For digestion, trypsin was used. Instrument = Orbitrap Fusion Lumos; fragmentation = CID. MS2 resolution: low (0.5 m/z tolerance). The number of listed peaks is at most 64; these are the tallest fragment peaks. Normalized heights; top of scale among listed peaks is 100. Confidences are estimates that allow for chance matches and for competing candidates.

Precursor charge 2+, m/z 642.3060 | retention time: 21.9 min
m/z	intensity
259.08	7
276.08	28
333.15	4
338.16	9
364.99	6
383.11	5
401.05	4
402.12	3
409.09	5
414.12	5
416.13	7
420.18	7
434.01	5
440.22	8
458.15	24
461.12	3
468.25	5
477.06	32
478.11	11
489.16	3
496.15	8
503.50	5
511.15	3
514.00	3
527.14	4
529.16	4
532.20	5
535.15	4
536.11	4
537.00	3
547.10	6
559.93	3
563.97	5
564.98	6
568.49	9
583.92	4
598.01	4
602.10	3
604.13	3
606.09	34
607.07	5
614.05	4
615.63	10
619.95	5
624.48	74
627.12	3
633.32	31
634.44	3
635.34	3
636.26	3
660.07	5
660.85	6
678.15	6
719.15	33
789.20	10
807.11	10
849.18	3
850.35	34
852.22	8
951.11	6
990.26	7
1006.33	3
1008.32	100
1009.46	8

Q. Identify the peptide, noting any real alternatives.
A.
  FQGTMLEGGSTR | 0.99

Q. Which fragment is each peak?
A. 1008.32 = y10; 606.09 = y6; 850.35 = y8; 719.15 = y7; 477.06 = y5; 633.32 = parent-H2O++; 276.08 = y2 or b2; 478.11 = y5 isotope; 789.20 = b7-H2O; 807.11 = b7; 568.49 = y11++; 1009.46 = y10 isotope; 420.18 = y4; 416.13 = b4-H2O; 564.98 = b5; 547.10 = b5-H2O; 678.15 = b6; 434.01 = b4; 607.07 = y6 isotope; 333.15 = b3

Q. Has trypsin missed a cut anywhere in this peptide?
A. None present.

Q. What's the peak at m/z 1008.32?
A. m/z 1008.32 corresponds to y10, i.e. the last 10 residues (GTMLEGGSTR), charge 1+.

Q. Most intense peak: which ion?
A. The peak at m/z 1008.32 belongs to y10, i.e. the last 10 residues (GTMLEGGSTR), charge 1+.